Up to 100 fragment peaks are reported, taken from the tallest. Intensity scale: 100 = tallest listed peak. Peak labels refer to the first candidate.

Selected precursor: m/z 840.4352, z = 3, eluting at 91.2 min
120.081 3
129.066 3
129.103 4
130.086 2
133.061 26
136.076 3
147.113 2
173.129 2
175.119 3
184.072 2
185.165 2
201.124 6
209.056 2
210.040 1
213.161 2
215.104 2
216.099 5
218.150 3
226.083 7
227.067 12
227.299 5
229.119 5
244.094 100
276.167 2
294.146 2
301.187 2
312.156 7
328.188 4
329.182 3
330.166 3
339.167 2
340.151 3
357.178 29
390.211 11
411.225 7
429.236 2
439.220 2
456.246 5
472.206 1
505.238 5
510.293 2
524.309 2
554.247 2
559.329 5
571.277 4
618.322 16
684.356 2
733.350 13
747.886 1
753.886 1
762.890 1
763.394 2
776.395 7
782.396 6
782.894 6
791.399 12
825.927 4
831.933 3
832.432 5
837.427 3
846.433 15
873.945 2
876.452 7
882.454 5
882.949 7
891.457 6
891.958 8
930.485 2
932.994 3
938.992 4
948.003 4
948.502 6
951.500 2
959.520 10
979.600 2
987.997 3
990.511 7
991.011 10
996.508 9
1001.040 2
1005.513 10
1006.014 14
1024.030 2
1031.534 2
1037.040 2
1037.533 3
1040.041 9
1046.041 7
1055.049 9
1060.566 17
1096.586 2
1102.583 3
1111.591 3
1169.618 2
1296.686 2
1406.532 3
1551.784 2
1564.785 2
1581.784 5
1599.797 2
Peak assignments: 175.119 y1 +R, 276.167 y2 +T, 390.211 y3 +N, 505.238 y4 +D, 618.322 y5 +I, 733.350 y6 +D, 846.433 y7 +L, 959.520 y8 +L, 1060.566 y9 +T, 244.094 b2 +DQ, 357.178 b3 +I, 456.246 b4 +V, 571.277 b5 +D, 684.356 b6 +L, 837.427 b14²⁺, 951.500 b16²⁺ +LD, 226.083 b2-H2O, 227.067 b2-NH3, 339.167 b3-H2O, 340.151 b3-NH3, 439.220 b4-NH3, 554.247 b5-NH3, 1037.533 b10-H2O, 216.099 a2, 329.182 a3, 173.129 int(TV-CO), 185.165 int(IV-CO), 201.124 int(TV), 213.161 int(IV), 215.104 int(VD), 229.119 int(DL), 312.156 int(DLT-H2O), 328.188 int(IVD), 330.166 int(DLT), 429.236 int(VDLT)
Rank 1: DQIVDLTVGNNK[+162.0528]TLLDIDNTR (prob. 90%)
Mods: a hexose on K12; Elemental formula: C105H179N29O42; Calculated monoisotopic mass: 2518.2762 Da; Mass error: +3.0 ppm; Source protein: Keratin, type I cytoskeletal 9 (KRT9, P35527); Position in protein: 213-233; Taxon: Homo sapiens; Observed mass: 2518.284 Da; Order not shown by the fragments: D1-Q2, T7-K12

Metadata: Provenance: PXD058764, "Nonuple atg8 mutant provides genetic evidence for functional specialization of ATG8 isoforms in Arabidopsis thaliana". Source species: Arabidopsis thaliana. Sample conditions: strain: Col-0; material: seedlings, 7-day-old; extract: streptavidin pull-down of biotinylated proteins, on-bead trypsin digest. The protein sample was treated with trypsin for digestion. Spectra from Orbitrap Exploris 480, fragmentation method HCD.